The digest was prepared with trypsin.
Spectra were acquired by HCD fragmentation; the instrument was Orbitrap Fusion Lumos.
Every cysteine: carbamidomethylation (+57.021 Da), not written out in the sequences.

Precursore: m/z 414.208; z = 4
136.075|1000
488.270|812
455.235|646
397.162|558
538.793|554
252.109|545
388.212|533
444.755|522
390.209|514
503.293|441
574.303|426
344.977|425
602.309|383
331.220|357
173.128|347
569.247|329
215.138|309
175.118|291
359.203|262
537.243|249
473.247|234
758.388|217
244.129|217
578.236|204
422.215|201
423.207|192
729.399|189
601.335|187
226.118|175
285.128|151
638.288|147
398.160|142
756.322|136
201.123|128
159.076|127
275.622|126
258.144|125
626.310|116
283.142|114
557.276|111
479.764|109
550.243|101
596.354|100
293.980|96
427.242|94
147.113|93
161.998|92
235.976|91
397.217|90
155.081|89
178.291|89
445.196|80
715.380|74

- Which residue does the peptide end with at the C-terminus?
  Arginine (R).

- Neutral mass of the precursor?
  It is 1652.803 Da, since (m/z − 1.00728) × 4 gives that value.

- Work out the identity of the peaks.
  175.118,y1 +R
331.220,y2 +R
388.212,y5(2+) +SK[GG]D
444.755,y6(2+) +I
488.270,y7(2+) +S
538.793,y8(2+) +T
252.109,b2 +HN
578.236,b4 +YY
758.388,y5-17
397.162,b3-18
550.243,a4
173.128,int SI-28
201.123,int SI
136.075,immonium Y

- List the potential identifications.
  - HNYYTSISK[GG]DRR: 0.99

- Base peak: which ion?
  m/z 136.075 corresponds to immonium Y, i.e. the immonium ion of tyrosine.

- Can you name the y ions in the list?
  y1, y2, y5, y6, y7 and y8.

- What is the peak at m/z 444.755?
  Peak m/z 444.755 -> y6(2+): the last 6 residues (ISKDRR), charge 2+.